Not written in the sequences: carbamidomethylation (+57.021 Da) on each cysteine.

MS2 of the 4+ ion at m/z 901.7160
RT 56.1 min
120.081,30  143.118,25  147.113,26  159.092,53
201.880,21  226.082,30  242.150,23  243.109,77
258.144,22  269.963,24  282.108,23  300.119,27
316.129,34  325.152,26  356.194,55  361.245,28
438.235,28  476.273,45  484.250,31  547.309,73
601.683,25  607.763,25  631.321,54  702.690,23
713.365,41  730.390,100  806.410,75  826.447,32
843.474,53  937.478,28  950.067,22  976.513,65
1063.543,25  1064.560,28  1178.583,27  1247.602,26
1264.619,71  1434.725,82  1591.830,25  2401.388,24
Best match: NQLQFVLPDSLTTWEIQGVGISNSGICVADTLK, 0.90
Chemical formula: C159H255N41O52S; Theoretical neutral mass: 3602.8290 Da; Precursor error: +1.6 ppm; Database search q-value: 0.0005; Residues the ladder does not order: N1-Q2, P8-V19, G20-I21, S22-N23, G25-I26, C27-V28, T31-L32
Peaks accounted for:
120.081,30[imm. F]  143.118,25[?]  147.113,26[y1]  159.092,53[imm. W]
201.880,21[?]  226.082,30[b2-NH3]  242.150,23[int QL]  243.109,77[b2]
258.144,22[int GIS]  269.963,24[?]  282.108,23[int PDS-H2O]  300.119,27[int PDS]
316.129,34[int WE]  325.152,26[?]  356.194,55[b3]  361.245,28[y3]
438.235,28[?]  476.273,45[y4]  484.250,31[b4]  547.309,73[y5]
601.683,25[?]  607.763,25[?]  631.321,54[b5]  702.690,23[?]
713.365,41[b6-NH3]  730.390,100[b6]  806.410,75[y7]  826.447,32[b7-NH3]
843.474,53[b7]  937.478,28[?]  950.067,22[?]  976.513,65[y9]
1063.543,25[y10]  1064.560,28[?]  1178.583,27[?]  1247.602,26[y12-NH3]
1264.619,71[y12]  1434.725,82[y14]  1591.830,25[?]  2401.388,24[?]

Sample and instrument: Peptides were generated by digestion with trypsin. The mass spectrometer used for acquisition was Q Exactive.